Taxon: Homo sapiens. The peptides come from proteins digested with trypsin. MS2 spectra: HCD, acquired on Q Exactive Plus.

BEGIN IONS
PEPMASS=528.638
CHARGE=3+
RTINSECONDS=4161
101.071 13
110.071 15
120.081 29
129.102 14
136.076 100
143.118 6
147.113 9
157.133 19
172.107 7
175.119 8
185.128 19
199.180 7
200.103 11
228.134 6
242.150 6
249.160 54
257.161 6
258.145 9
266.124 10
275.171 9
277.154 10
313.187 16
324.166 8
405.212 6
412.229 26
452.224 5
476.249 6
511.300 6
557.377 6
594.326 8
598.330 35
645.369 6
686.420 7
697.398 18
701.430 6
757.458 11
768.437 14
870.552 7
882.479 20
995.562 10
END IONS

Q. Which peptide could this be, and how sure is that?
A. YLQALLNAVSVHQK
Est. probability: 0.99

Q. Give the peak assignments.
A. {"147.113": "y1", "275.171": "y2", "412.229": "y3", "511.300": "y4", "598.330": "y5", "697.398": "y6", "768.437": "y7", "882.479": "y8", "995.562": "y9", "277.154": "b2", "405.212": "b3", "476.249": "b4", "129.102": "y1-H2O", "257.161": "y2-H2O", "258.145": "y2-NH3", "645.369": "y12-H2O++", "249.160": "a2", "157.133": "int(AL-CO)", "172.107": "int(QA-CO)", "185.128": "int(AL)", "200.103": "int(QA)", "228.134": "int(LN)", "242.150": "int(LQ)", "266.124": "int(HQ)", "313.187": "int(LQA)", "324.166": "int(SVH)", "452.224": "int(SVHQ)", "101.071": "imm(Q)", "110.071": "imm(H)", "136.076": "imm(Y)"}

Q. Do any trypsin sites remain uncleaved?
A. No missed sites.

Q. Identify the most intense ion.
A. Assignment for m/z 136.076: imm(Y), i.e. the immonium ion of tyrosine.

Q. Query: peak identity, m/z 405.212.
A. m/z 405.212 is b3: the first 3 residues (YLQ), charge 1+.